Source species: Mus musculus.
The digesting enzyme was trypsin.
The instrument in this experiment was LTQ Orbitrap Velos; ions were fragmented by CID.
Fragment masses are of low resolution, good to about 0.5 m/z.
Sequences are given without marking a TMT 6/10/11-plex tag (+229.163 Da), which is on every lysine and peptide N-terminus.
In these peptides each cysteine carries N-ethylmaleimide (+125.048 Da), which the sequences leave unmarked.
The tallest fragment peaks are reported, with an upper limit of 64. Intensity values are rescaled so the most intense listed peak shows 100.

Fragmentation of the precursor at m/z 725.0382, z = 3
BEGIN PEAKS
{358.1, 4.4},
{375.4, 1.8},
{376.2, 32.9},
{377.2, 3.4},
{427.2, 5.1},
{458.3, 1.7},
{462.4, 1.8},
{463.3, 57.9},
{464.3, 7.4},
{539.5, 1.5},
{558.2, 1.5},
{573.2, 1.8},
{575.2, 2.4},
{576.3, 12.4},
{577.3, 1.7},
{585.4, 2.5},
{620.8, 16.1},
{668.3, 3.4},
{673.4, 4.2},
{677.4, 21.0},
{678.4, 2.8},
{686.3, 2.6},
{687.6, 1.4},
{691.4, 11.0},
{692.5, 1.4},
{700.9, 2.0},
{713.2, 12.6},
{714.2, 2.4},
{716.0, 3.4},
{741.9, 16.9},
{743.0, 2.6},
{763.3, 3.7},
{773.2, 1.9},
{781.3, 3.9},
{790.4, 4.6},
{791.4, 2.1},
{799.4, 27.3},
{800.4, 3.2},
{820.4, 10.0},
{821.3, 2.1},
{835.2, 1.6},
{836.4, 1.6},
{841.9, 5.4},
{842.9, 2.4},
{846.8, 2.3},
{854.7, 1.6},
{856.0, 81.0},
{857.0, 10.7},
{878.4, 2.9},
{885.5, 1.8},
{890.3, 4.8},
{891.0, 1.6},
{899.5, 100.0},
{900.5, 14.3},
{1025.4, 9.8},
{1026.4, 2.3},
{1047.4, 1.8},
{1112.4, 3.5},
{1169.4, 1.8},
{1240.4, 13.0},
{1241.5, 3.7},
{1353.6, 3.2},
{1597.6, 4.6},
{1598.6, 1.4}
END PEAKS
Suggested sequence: TCGFDFSGALEDISK (firm)
PTMs: only the fixed ones
Calculated monoisotopic mass: 2172.0815 Da
Error: +5.2 ppm
Cleavages seen: 11 of 14
Taxon: Mus musculus
Peak identities: y1-18 at 358.1 | y1 at 376.2 | y1 M+1 at 377.2 | y2 at 463.3 | y2 M+1 at 464.3 | y3 at 576.3 | y3 M+1 at 577.3 | b8^2+ at 585.4 | b9^2+ at 620.8 | b10-18^2+ at 668.3 | y4-18 at 673.4 | b10^2+ at 677.4 | y4 at 691.4 | y4 M+1 at 692.5 | b11^2+ at 741.9 | b4 at 763.3 | b12-18^2+ at 790.4 | y5 at 820.4 | y5 M+1 at 821.3 | b13-18^2+ at 846.8 | b13^2+ at 856.0 | b5 at 878.4 | b14-18^2+ at 890.3 | b14^2+ at 899.5 | b6 at 1025.4 | b6 M+1 at 1026.4 | b7 at 1112.4 | b9 at 1240.4 | b9 M+1 at 1241.5 | b10 at 1353.6 | b12 at 1597.6 | b12 M+1 at 1598.6